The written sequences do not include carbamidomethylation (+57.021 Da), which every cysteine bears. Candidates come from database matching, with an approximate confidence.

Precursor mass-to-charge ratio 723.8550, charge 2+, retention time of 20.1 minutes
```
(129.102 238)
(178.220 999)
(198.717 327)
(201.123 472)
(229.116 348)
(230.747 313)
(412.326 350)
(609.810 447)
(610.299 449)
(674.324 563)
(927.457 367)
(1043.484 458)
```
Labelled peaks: 609.810 is y10(2+); 674.324 is y11(2+) +E; 229.116 is b2 +VE; 1043.484 is b9; 129.102 is y1-H2O; 201.123 is a2
Proposed sequence: VENSNKEEIQEK (prob. 90%)
Molecular formula: C59H99N17O25
Theoretical neutral mass: 1445.6998 Da
Intensity explained: 47%
Bond coverage: 3 of 11
Source protein: A-kinase anchor protein 9 (AKAP9, Q99996)
Residues: 316-327
Taxon: Homo sapiens

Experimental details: The biological source of the sample is Homo sapiens. Experimental condition: material: retinal pigment epithelium, organelle-enriched fraction; clinical group: no AMD (Minnesota Grading System stage 1). The proteins had been digested by trypsin. Instrument | Orbitrap Fusion Lumos.